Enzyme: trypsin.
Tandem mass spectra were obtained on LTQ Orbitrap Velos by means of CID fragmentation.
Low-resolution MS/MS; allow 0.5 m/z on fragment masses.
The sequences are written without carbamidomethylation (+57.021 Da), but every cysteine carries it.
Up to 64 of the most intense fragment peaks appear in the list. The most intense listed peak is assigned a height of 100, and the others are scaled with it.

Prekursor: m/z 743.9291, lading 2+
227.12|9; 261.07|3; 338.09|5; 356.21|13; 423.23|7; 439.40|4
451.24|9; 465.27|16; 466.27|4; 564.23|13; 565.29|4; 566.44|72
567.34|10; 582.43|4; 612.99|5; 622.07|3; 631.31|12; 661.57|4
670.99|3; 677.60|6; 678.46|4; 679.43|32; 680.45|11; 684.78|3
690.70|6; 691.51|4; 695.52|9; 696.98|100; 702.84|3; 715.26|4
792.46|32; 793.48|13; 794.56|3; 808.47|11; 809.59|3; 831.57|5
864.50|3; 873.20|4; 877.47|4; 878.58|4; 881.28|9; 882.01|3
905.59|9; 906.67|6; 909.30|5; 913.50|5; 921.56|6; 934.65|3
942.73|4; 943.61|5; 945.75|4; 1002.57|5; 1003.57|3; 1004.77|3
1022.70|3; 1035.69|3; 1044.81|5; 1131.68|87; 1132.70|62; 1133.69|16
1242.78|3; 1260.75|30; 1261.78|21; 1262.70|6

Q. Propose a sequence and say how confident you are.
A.
* LIEPEILLTGFNK - 0.99

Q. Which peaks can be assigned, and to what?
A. 261.07 is y2 +NK, 465.27 is y4 +GF, 679.43 is y6 +LT, 792.46 is y7 +L, 905.59 is y8 +I, 1131.68 is y10 +PE, 1260.75 is y11 +E, 631.31 is y11^2, 227.12 is b2 +LI, 356.21 is b3 +E, 582.43 is b5 +PE, 695.52 is b6 +I, 808.47 is b7 +L, 921.56 is b8 +L, 1022.70 is b9 +T, 1242.78 is y11-H2O, 564.23 is b5-H2O, 566.44 is y5 or y10^2, 466.27 is y4 iso1, 680.45 is y6 iso1, 793.48 is y7 iso1, 809.59 is b7 iso1, 906.67 is y8 iso1, 1132.70 is y10 iso1, 1261.78 is y11 iso1

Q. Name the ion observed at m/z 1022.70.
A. mz=1022.70; ion=b9; description=the first 9 residues (LIEPEILLT), charge 1+